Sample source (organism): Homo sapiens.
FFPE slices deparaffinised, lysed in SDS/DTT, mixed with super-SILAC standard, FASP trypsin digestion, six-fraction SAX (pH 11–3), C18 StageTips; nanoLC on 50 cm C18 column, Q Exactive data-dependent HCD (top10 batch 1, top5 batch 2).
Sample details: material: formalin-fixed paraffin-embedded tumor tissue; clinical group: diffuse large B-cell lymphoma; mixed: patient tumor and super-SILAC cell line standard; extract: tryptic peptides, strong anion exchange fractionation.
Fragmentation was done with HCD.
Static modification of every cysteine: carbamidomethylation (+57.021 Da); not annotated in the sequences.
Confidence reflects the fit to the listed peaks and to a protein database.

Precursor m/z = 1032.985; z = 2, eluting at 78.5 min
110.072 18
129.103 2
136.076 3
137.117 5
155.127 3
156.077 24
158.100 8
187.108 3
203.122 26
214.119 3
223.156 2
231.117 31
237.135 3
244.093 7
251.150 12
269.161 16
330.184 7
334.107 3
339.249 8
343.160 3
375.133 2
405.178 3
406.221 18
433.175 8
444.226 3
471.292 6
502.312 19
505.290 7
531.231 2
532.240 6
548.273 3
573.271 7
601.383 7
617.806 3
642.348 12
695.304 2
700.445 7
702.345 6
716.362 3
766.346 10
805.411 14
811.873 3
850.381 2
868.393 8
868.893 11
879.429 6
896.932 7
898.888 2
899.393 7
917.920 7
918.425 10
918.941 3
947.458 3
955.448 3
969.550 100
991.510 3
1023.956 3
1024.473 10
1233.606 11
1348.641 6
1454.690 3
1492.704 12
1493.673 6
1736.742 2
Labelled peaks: {"y1": 156.077, "y2": 269.161, "y3": 406.221, "y4": 505.290, "y5": 642.348, "y6": 805.411, "y8": 991.510, "y11": 1233.606, "y12": 1348.641, "y14": 1492.704, "y16^2": 868.393, "y17^2": 917.920, "b2": 231.117, "b3": 330.184, "b4": 444.226, "b5": 573.271, "b18^2": 955.448, "y2-H2O": 251.150, "a2": 203.122, "prec-NH3^2": 1024.473, "internal-SV": 187.108, "internal-VN": 214.119, "internal-HV": 237.135, "internal-NE": 244.093, "internal-VNE": 343.160, "imm H": 110.072, "imm Y": 136.076, "y16^2 13C": 868.893, "y17^2 13C": 918.425}
Suggested sequence: MVVNEGSDGGQSVYHVHLH
Match confidence: high
Other candidates: none found
Modified residues: none
Molecular formula: C88H133N27O29S
Calculated monoisotopic mass: 2063.9483 Da
Intensity explained: 53%
Bond coverage: 13 of 18
From protein: Adenosine 5'-monophosphoramidase HINT1 (HINT1, P49773)
Organism: Homo sapiens
Observed mass: 2063.955 Da
Order not shown by the fragments: M1-V2, G6-S7, G9-Q11, S12-V13